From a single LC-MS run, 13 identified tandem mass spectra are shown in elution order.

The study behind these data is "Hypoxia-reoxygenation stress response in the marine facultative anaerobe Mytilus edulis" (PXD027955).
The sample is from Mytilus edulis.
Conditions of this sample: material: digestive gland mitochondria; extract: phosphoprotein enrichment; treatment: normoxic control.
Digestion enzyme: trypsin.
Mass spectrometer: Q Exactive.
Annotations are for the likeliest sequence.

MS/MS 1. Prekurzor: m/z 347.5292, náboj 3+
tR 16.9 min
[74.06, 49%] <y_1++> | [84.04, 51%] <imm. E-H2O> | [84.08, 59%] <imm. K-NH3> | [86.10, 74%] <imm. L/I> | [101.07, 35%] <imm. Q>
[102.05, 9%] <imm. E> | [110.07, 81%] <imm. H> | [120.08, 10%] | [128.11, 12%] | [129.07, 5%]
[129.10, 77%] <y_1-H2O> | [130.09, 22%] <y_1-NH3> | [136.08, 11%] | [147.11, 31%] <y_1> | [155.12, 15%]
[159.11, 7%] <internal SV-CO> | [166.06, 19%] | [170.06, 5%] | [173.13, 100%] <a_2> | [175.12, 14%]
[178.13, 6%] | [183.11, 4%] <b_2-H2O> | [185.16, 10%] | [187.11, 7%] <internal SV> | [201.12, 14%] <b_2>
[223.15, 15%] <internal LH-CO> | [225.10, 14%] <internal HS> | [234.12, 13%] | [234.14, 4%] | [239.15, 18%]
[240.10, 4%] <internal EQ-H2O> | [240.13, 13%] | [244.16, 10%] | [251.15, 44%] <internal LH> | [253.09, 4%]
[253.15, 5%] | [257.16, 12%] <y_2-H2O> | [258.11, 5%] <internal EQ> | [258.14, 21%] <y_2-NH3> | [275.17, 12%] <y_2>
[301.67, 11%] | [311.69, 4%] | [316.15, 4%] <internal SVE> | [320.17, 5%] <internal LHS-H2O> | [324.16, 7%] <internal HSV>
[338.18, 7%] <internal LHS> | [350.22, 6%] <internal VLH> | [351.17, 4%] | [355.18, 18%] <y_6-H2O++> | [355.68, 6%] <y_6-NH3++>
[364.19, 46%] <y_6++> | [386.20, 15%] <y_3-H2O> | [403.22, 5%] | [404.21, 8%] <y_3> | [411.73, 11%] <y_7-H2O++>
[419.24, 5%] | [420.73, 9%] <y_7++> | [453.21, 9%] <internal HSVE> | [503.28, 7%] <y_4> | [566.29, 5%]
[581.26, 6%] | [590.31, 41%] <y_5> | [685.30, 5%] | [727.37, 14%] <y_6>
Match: TVLHSVEQK
Confidence: 99%
Close rivals: none found
Bonds covered: 7 of 8; Precursor neutral mass: 1039.566 Da

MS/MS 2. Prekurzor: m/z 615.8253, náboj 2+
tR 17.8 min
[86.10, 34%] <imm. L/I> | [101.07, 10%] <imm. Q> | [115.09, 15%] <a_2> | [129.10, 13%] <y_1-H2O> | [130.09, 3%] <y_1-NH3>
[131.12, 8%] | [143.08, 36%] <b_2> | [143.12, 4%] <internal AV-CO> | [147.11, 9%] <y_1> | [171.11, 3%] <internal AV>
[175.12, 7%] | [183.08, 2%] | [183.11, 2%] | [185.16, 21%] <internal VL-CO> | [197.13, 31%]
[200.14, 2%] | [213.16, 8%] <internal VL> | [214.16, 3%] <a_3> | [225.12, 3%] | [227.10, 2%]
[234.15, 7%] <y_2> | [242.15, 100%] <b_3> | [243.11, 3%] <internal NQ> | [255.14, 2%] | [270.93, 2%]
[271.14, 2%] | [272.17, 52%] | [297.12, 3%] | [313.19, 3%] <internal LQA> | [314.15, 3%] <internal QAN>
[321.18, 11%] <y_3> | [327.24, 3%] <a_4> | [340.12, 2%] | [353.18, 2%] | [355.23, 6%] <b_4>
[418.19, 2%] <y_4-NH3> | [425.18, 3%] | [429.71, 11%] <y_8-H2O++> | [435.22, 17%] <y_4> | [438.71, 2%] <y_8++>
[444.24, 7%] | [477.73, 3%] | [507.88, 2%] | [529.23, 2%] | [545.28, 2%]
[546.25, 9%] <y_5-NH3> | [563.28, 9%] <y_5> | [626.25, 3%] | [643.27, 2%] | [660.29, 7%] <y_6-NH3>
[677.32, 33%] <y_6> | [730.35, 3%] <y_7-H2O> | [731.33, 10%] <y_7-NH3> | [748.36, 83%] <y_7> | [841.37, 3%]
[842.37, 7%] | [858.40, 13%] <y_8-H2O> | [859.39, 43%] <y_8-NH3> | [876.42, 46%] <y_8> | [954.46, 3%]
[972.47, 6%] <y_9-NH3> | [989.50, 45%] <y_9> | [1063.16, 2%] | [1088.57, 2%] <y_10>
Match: AAVLQANQNSSK
Confidence: 99%
Close rivals: none found
Bonds covered: 10 of 11; Precursor neutral mass: 1229.636 Da

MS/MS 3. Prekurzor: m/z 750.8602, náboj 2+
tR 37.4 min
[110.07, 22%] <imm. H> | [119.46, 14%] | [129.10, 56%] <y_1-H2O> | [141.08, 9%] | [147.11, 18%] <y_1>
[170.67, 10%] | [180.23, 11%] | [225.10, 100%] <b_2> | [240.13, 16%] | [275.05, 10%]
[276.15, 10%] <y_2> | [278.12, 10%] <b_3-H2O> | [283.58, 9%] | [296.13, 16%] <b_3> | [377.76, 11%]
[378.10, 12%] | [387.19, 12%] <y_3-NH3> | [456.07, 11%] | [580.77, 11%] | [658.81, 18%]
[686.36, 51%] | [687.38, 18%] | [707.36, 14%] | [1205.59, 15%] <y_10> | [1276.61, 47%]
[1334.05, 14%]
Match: SHASEETLELQEK
Confidence: 90%
Close rivals: none found
Bonds covered: 4 of 12; Precursor neutral mass: 1499.706 Da

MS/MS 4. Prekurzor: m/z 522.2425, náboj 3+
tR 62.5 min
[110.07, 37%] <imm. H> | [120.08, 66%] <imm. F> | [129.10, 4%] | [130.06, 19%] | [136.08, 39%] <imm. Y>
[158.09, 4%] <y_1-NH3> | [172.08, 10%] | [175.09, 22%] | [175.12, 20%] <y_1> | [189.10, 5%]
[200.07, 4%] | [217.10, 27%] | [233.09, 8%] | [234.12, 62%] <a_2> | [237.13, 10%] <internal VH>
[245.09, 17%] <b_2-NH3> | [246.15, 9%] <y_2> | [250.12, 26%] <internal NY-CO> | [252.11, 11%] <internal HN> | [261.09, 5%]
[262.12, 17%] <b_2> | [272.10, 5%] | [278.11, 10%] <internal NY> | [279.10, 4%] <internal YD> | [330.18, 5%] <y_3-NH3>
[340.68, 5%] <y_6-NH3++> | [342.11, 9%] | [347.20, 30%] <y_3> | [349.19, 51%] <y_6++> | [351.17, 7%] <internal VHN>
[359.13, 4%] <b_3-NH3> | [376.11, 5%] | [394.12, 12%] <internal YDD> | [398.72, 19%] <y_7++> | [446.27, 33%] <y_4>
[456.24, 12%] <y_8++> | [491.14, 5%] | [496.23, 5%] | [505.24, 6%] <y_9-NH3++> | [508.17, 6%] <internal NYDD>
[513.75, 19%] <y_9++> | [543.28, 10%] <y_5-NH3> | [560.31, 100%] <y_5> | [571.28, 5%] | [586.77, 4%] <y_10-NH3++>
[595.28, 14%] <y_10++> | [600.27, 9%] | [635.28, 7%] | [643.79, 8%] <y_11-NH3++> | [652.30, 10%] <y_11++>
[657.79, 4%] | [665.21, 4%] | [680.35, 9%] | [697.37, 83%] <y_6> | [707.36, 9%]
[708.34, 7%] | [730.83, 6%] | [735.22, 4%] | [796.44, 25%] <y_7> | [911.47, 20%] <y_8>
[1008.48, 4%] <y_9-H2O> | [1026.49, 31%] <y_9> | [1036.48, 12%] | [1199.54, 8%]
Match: NFNYDDVHNVTAR
Confidence: 99%
Close rivals: none found
Bonds covered: 11 of 12; Precursor neutral mass: 1563.706 Da

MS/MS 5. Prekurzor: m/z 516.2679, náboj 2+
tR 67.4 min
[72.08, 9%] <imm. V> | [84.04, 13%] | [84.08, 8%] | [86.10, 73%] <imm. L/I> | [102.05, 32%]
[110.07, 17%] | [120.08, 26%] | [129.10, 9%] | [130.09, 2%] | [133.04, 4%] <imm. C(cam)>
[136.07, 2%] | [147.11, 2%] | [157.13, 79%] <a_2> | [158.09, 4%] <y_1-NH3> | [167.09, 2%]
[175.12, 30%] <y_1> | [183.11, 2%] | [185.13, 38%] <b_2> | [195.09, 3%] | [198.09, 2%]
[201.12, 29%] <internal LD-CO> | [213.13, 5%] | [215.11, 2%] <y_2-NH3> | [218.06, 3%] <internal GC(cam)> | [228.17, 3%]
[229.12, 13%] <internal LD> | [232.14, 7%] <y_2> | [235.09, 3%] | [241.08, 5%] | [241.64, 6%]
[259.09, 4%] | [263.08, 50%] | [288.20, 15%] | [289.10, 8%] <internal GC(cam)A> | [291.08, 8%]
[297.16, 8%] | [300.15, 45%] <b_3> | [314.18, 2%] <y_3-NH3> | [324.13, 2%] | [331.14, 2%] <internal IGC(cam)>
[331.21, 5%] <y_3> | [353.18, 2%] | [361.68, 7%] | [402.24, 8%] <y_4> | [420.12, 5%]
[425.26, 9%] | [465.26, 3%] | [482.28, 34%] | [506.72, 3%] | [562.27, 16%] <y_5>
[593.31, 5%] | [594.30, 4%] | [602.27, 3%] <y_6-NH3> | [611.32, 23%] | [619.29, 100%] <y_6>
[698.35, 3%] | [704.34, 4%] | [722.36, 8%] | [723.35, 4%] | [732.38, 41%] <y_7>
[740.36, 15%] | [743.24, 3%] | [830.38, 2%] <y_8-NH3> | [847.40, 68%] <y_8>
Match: ALDIGC(cam)AVGR
Confidence: 99%
Close rivals: none found
Bonds covered: 8 of 9; Precursor neutral mass: 1030.521 Da

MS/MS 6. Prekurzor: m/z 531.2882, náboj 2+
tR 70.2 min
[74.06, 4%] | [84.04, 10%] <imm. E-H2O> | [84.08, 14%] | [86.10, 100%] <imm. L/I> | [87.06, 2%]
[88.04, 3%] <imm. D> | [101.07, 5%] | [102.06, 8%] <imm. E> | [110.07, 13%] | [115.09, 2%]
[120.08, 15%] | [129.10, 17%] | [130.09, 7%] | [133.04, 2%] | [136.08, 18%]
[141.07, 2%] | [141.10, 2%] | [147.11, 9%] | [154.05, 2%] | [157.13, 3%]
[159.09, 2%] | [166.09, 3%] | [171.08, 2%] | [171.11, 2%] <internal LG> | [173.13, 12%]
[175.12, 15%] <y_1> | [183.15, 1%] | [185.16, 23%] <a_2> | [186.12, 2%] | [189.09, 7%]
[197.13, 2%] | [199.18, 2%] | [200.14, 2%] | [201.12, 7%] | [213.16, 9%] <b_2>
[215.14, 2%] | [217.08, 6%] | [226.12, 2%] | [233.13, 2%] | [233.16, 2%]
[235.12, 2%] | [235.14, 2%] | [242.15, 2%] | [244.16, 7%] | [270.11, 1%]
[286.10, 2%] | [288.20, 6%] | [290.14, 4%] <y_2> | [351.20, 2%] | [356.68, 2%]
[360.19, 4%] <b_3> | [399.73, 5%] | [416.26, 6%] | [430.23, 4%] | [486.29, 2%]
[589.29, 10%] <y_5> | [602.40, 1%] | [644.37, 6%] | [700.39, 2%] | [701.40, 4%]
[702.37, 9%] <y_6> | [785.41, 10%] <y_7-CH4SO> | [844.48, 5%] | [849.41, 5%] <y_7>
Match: IVM(ox)LGLEDR
Confidence: 95%
Close rivals: none found
Bonds covered: 5 of 8; Precursor neutral mass: 1060.562 Da

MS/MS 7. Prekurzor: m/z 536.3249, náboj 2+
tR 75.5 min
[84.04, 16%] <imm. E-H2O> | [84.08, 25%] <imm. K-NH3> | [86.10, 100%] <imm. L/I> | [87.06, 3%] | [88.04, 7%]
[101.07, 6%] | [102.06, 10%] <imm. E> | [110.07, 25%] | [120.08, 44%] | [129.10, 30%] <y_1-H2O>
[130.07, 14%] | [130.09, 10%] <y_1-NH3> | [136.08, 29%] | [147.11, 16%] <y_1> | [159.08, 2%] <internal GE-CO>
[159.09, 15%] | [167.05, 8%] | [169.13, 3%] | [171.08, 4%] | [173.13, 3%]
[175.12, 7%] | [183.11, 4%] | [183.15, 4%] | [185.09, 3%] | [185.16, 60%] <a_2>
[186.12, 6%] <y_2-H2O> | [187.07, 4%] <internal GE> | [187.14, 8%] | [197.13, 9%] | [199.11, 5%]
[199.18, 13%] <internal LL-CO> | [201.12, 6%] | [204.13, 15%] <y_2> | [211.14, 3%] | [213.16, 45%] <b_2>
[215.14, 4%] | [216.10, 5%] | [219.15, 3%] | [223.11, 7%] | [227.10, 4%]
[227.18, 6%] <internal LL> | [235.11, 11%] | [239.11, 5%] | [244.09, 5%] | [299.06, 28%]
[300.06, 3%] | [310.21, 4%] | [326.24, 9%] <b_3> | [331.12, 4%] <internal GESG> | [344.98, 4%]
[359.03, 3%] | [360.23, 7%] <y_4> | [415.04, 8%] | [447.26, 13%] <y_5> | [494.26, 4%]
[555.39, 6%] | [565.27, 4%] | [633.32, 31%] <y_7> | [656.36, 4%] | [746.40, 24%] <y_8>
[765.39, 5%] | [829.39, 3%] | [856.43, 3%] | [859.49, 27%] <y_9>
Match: LVLLGESGVGK
Confidence: 99%
Close rivals: none found
Bonds covered: 7 of 10; Precursor neutral mass: 1070.635 Da

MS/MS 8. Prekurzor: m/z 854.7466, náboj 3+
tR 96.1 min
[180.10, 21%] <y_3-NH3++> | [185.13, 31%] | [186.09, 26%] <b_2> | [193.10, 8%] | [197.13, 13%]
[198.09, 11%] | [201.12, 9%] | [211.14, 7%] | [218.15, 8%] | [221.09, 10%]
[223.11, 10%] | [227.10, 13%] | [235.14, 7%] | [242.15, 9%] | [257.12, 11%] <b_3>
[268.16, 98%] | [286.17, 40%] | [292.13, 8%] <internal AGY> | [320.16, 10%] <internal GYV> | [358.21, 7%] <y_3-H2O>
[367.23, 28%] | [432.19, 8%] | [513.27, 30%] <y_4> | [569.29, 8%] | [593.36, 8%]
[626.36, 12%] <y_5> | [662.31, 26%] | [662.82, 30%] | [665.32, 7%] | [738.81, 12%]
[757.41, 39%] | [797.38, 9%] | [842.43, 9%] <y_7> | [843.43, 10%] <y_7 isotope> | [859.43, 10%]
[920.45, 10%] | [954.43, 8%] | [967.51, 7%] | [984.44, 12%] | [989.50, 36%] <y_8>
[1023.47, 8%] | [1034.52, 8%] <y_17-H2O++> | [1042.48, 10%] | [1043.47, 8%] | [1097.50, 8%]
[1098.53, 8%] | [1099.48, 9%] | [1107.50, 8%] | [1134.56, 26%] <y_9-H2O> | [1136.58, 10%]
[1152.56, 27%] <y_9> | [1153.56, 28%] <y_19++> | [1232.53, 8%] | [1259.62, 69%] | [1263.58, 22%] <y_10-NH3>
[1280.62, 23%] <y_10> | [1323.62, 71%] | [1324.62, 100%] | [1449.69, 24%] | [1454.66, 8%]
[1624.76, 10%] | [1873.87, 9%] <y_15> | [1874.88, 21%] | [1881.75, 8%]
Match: NAAGYVISYNTQQYFTDLHQTK
Confidence: 90%
Close rivals: none found
Bonds covered: 9 of 21; Precursor neutral mass: 2561.218 Da

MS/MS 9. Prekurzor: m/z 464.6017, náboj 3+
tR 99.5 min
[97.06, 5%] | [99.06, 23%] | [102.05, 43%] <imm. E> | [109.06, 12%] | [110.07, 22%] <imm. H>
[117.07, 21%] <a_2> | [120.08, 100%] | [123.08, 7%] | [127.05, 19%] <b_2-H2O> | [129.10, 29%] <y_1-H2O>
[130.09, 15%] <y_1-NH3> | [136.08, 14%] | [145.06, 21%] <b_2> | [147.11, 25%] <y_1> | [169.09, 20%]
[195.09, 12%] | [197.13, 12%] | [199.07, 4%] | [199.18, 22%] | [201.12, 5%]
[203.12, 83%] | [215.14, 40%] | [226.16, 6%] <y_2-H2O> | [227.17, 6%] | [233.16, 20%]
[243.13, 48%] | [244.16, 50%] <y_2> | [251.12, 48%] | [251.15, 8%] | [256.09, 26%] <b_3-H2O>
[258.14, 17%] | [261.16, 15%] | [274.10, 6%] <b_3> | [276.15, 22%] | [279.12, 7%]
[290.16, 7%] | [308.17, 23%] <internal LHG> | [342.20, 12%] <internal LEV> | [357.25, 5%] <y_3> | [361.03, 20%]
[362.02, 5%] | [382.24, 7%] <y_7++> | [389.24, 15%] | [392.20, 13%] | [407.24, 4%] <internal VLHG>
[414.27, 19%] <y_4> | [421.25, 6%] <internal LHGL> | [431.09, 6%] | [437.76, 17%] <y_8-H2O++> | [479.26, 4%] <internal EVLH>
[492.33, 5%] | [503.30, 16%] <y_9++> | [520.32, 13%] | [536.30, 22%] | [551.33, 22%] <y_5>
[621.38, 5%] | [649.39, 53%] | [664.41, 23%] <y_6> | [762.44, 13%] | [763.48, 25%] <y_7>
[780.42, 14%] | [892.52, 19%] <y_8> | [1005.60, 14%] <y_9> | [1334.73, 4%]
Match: GSEILEVLHGLPK
Confidence: 99%
Close rivals: none found
Bonds covered: 11 of 12; Precursor neutral mass: 1390.783 Da

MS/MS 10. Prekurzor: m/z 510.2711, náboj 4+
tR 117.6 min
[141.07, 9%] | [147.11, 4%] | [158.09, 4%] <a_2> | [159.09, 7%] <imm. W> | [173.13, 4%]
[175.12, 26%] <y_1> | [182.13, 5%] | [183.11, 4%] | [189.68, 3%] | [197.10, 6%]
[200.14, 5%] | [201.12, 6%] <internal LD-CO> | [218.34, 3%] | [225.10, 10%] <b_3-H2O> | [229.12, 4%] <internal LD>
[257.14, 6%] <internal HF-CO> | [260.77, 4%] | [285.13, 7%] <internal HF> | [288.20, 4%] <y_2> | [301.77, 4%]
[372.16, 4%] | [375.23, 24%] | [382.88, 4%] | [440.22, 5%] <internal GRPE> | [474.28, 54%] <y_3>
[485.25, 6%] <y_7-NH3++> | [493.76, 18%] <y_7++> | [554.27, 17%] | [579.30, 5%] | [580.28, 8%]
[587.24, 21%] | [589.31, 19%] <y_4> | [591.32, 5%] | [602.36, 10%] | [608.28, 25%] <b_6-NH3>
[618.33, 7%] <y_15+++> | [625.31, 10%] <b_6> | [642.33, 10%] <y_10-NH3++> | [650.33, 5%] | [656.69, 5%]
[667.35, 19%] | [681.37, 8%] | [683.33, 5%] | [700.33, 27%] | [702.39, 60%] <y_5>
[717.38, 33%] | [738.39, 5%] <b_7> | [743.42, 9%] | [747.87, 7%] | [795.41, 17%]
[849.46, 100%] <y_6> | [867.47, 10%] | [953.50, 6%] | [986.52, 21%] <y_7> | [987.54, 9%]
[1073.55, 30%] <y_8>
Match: ANGRPEIQVSHFLDWLR
Confidence: 99%
Close rivals: none found
Bonds covered: 11 of 16; Precursor neutral mass: 2037.055 Da

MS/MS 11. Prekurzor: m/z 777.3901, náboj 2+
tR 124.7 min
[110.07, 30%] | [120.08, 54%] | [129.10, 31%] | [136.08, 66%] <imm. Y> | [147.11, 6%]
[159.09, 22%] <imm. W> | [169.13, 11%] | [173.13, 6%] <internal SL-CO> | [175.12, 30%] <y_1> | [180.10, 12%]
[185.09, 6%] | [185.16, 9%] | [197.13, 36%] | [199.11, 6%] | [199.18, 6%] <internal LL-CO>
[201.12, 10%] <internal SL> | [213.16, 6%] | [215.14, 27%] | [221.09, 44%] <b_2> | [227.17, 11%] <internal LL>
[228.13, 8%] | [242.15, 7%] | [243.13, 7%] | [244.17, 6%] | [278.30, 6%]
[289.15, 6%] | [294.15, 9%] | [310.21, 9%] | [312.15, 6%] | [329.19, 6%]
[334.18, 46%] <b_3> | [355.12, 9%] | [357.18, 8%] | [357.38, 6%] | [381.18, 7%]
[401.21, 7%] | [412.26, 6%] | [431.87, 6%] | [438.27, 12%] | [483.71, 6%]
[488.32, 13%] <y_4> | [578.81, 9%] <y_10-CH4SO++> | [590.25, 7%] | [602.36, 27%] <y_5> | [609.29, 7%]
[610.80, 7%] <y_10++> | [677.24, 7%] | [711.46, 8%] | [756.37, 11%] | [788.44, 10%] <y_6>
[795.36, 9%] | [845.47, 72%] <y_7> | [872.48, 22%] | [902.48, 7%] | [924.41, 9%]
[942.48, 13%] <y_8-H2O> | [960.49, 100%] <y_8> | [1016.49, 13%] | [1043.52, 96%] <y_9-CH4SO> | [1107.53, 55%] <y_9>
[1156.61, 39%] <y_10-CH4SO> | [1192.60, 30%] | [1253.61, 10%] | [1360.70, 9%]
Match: YGLLM(ox)DGWNSLIR
Confidence: 99%
Close rivals: none found
Bonds covered: 9 of 12; Precursor neutral mass: 1552.766 Da

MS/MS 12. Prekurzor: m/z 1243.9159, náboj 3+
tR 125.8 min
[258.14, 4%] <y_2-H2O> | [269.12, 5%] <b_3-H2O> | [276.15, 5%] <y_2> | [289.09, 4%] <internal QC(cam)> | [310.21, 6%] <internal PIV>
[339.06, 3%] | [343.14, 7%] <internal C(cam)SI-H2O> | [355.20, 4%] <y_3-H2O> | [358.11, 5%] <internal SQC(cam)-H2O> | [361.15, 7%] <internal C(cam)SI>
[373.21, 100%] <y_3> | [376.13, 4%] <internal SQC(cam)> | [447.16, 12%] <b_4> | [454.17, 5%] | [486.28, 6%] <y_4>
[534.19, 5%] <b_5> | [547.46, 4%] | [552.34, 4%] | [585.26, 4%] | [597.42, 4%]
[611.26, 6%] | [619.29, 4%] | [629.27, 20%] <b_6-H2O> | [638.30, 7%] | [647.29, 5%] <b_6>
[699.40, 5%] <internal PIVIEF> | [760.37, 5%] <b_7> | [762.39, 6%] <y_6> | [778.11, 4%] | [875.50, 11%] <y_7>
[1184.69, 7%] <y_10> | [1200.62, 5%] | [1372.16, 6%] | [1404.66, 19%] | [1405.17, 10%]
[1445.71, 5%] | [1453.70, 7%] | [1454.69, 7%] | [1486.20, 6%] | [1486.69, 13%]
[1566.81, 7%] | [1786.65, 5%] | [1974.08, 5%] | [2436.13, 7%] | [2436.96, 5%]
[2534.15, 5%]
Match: ASQC(cam)SIIYGQC(cam)SEIC(cam)GVNHSFM(ox)PIVIEFIPEK
Confidence: 90%
Close rivals: none found
Bonds covered: 10 of 31; Precursor neutral mass: 3728.726 Da

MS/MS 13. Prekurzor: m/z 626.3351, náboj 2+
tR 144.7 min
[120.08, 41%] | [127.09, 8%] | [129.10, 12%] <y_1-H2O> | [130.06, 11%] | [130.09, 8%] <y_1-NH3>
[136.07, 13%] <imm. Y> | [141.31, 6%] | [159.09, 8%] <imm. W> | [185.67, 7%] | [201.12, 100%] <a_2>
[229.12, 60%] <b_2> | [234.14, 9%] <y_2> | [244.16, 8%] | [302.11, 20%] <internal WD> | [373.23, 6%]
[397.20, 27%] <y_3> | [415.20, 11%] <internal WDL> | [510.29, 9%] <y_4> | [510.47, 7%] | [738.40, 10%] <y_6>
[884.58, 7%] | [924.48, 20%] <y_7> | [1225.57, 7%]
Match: DLVWDLIYSK
Confidence: 99%
Close rivals: none found
Bonds covered: 6 of 9; Precursor neutral mass: 1250.656 Da